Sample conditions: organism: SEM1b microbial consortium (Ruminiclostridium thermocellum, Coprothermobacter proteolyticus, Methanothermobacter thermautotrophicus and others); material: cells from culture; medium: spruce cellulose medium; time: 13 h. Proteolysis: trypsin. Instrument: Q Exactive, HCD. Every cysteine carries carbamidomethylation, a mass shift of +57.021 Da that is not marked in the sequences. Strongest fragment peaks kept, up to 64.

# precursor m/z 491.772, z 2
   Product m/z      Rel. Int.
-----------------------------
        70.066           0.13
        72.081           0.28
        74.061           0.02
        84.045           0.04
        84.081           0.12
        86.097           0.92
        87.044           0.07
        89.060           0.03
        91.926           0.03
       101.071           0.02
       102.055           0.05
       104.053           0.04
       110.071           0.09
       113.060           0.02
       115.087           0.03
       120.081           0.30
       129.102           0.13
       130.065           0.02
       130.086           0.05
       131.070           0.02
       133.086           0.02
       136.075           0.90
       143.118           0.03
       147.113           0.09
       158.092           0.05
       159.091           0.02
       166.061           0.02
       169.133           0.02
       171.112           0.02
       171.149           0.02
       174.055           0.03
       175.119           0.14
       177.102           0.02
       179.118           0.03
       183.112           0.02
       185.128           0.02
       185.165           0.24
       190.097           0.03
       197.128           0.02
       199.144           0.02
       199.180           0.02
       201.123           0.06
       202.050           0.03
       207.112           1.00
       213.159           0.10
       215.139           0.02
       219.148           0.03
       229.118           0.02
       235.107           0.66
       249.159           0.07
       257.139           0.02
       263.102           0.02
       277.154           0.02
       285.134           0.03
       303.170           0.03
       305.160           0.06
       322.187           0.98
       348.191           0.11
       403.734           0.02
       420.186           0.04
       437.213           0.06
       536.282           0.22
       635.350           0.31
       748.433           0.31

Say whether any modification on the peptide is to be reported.
Modifications to report: none.

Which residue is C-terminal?
R (arginine).

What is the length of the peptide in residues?
Length: 8 residues.

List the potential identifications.
AYIVVDFR
Confidence: very strong, 99%

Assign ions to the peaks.
a2 = 207.112, y2 = 322.187, imm(L/I) = 86.097, imm(Y) = 136.075, b2 = 235.107, y5 = 635.350, y6 = 748.433, imm(F) = 120.081, imm(V) = 72.081, int. IV-CO = 185.165, y4 = 536.282, y1 = 175.119, b3 = 348.191, int. IV = 213.159, int. YI-CO = 249.159, y3 = 437.213, y2-NH3 = 305.160, y1-NH3 = 158.092, y3-NH3 = 420.186, int. YI = 277.154, int. VV-CO = 171.149, int. DF = 263.102, int. VV = 199.144

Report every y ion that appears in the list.
y1, y2, y3, y4, y5 and y6.

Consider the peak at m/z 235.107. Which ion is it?
m/z 235.107 is due to b2, that is, the first 2 residues (AY), charge 1+.